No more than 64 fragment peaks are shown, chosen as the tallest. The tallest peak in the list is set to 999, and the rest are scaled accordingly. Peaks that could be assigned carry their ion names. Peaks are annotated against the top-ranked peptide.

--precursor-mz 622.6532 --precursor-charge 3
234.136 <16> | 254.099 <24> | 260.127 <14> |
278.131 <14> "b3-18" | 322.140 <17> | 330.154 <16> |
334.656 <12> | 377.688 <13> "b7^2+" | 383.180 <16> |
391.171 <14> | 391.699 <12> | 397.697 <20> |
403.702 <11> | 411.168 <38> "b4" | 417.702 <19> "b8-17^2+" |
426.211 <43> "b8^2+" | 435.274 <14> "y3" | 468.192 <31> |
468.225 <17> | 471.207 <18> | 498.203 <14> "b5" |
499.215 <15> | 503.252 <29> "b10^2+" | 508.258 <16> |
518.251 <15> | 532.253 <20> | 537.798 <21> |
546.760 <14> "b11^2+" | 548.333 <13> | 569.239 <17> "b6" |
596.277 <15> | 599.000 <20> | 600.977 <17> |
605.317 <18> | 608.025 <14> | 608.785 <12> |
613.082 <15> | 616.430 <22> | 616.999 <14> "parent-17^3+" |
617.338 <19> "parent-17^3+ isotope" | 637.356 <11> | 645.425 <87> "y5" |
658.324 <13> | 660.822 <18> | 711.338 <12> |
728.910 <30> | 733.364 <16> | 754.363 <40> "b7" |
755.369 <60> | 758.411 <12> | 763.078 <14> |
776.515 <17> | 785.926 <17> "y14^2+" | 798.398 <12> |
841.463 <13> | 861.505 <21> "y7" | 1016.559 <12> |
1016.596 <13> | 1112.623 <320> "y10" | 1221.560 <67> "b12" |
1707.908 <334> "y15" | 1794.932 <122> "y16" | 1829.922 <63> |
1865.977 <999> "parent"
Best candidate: ASHDSAK(+57.02)PPGSEPILFR - 90%
Error: -2.9 ppm
Explained intensity: 74%
Bonds covered: 12 of 16
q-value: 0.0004
Protein: Stromal processing peptidase, chloroplastic (SPP, Q9FIH8)
Organism: Arabidopsis thaliana
Order not fixed by the main ion series: P9-G10, P13-I14, L15-R17

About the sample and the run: organism=Arabidopsis thaliana. Sample details: material: seedlings; time: 10 days; extract: anti-GFP immunoprecipitation. The proteins had been digested by trypsin. Acquired on timsTOF Pro with CID.